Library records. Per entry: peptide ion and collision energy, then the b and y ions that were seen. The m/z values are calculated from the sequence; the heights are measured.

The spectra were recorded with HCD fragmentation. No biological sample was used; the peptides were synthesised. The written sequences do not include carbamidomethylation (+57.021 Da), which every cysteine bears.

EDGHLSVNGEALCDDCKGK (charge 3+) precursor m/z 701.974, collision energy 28
1222.57(8.7) "b12"
1109.49(34.8) "b11"
1066.47(26.1) "y9"
1038.45(21.7) "b10"
995.43(34.8) "y8"
979.40(4.3) "b18^2"
930.42(4.3) "y17^2"
909.41(13.0) "b9"
882.34(100.0) "y7"
852.38(13.0) "b8"
833.38(34.8) "y15^2"
776.84(39.1) "y14^2"
738.34(13.0) "b7"
733.32(8.7) "y13^2"
722.31(43.5) "y6"
683.79(17.4) "y12^2"
639.27(8.7) "b6"
626.77(8.7) "y11^2"
607.29(17.4) "y5"
555.25(17.4) "b11^2"
552.24(26.1) "b5"
533.74(30.4) "y9^2"
519.73(21.7) "b10^2"
498.22(30.4) "y8^2"
492.26(17.4) "y4"
455.21(4.3) "b9^2"
441.68(30.4) "y7^2"
439.16(21.7) "b4"
332.23(4.3) "y3"
204.13(17.4) "y2"
147.11(8.7) "y1"

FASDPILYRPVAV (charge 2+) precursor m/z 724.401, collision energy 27
1300.73(4.0) "y12"
1259.68(2.0) "b11"
1229.69(28.0) "y11"
1142.66(12.0) "y10"
1063.56(8.0) "b9"
1027.63(100.0) "y9"
930.58(14.0) "y8"
907.46(3.0) "b8"
817.49(44.0) "y7"
744.39(9.0) "b7"
704.41(49.0) "y6"
665.86(4.0) "b12^2"
631.31(9.0) "b6"
630.34(3.0) "b11^2"
615.35(1.0) "y11^2"
580.81(1.0) "b10^2"
571.83(4.0) "y10^2"
541.35(24.0) "y5"
532.28(1.0) "b9^2"
518.22(7.0) "b5"
514.32(62.0) "y9^2"
421.17(45.0) "b4"
385.24(11.0) "y4"
306.14(13.0) "b3"
219.11(67.0) "b2"
189.12(6.0) "y2"
118.09(2.0) "y1"

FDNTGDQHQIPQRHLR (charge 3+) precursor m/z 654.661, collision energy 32
907.95(33.3) "y15^2"
850.44(83.3) "y14^2"
793.42(50.0) "y13^2"
742.90(100.0) "y12^2"
656.87(83.3) "y10^2"
592.84(33.3) "y9^2"
403.74(50.0) "y6^2"
263.10(50.0) "b2"
175.12(83.3) "y1"

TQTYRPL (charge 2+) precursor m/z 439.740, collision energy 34
777.43(5.0) "y6"
649.37(100.0) "y5"
548.32(29.0) "y4"
385.26(12.0) "y3"
331.16(2.0) "b3"
230.11(19.0) "b2"
229.15(22.0) "y2"

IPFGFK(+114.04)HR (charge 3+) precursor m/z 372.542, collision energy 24
905.47(14.0) "y6"
758.41(31.0) "y5"
701.38(5.0) "y4"
554.32(6.0) "y3"
501.77(100.0) "y7^2"
453.24(42.0) "y6^2"
379.71(16.0) "y5^2"
351.20(4.0) "y4^2"
312.18(6.0) "y2"
211.14(2.0) "b2"
175.12(5.0) "y1"